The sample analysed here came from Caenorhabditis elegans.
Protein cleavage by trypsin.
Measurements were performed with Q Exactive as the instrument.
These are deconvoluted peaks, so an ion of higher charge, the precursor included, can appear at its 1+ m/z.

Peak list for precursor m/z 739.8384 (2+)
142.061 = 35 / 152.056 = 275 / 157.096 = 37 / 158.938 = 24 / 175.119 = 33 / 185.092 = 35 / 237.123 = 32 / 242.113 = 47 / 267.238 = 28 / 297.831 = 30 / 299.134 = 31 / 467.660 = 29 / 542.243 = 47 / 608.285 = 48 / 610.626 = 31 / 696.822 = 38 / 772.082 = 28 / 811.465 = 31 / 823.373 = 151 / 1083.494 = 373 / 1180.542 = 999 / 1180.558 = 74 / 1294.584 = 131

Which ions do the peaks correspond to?
y1+ 175.119 | y5+ 608.285 | y8+ 823.373 | y10+ 1083.494 | y10++ 542.243 | y11+ 1180.542 | y13+ 1294.584 | b2+ 185.092 | b3+ 242.113 | b4+ 299.134 | a2+ 157.096

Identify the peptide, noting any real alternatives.
SPGGPPYGSASTNMR
Confidence in the match: confident

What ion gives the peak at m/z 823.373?
m/z 823.373 is y8+: the last 8 residues (GSASTNMR), charge 1+.

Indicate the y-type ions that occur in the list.
y1, y5, y8, y10, y11 and y13.